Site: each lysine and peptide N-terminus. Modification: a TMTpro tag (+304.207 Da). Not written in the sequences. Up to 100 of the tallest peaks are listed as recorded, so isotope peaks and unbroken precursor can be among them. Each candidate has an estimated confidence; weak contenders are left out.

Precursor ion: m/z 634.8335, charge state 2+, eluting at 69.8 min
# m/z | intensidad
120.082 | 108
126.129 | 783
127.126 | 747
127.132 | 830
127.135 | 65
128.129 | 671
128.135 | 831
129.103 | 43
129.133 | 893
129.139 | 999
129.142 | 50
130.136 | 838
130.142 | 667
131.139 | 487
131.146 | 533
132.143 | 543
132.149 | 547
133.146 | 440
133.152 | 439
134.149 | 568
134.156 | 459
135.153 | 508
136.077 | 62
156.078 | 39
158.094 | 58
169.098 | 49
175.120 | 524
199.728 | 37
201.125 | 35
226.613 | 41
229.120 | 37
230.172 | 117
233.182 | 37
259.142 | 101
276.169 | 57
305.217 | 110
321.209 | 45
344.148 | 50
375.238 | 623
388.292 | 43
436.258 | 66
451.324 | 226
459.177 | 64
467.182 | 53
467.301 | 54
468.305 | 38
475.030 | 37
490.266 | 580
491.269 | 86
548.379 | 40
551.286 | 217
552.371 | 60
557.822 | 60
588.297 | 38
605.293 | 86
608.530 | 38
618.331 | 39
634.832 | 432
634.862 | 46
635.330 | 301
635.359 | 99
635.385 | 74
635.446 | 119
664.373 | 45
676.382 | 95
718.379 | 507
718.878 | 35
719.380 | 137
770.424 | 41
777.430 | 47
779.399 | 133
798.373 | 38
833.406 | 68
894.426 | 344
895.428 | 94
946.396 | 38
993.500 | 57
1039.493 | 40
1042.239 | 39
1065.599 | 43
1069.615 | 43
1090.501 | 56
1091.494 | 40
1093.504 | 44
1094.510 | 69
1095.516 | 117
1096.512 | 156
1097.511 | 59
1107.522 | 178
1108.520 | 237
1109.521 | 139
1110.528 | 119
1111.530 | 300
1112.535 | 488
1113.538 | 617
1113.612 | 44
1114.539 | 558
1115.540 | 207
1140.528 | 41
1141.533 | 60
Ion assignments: 175.120 -> y1 +R, 276.169 -> y2 +T, 375.238 -> y3 +V, 490.266 -> y4 +D, 605.293 -> y5 +D, 718.379 -> y6 +I, 833.406 -> y7 +D, 436.258 -> b1 +M, 551.286 -> b2 +D, 664.373 -> b3 +I, 779.399 -> b4 +D, 894.426 -> b5 +D, 993.500 -> b6 +V, 158.094 -> y1-NH3, 259.142 -> y2-NH3, 634.832 -> prec++, 201.125 -> int(VT), 229.120 -> int(DI), 344.148 -> int(DID), 459.177 -> int(DIDD), 305.217 -> cleaved tag, 126.129 -> reporter, 127.126 -> reporter, 127.132 -> reporter, 127.135 -> reporter, 128.129 -> reporter, 128.135 -> reporter, 129.133 -> reporter, 129.139 -> reporter, 129.142 -> reporter, 130.136 -> reporter, 130.142 -> reporter, 131.139 -> reporter, 131.146 -> reporter, 132.143 -> reporter, 132.149 -> reporter, 133.146 -> reporter, 133.152 -> reporter, 134.149 -> reporter, 134.156 -> reporter, 135.153 -> reporter, 491.269 -> y4 isotope, 635.330 -> prec++ isotope, 719.380 -> y6 isotope, 895.428 -> b5 isotope
Rank 1: MDIDDVTR
Reliability: 99%
Chemical formula: C46[13C]7H90N12[15N]2O19S | Explained intensity: 75% | Species: Mus musculus | Observed mass: 1267.652 Da | Residues whose order the peaks leave open: none

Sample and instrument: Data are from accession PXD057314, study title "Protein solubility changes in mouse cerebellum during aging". Sampled organism(s): Mus musculus. Sample details: run type: fraction series; material: cerebellum; fraction: 42. Protease used: trypsin. Spectra were recorded on Orbitrap Exploris 480 using HCD fragmentation.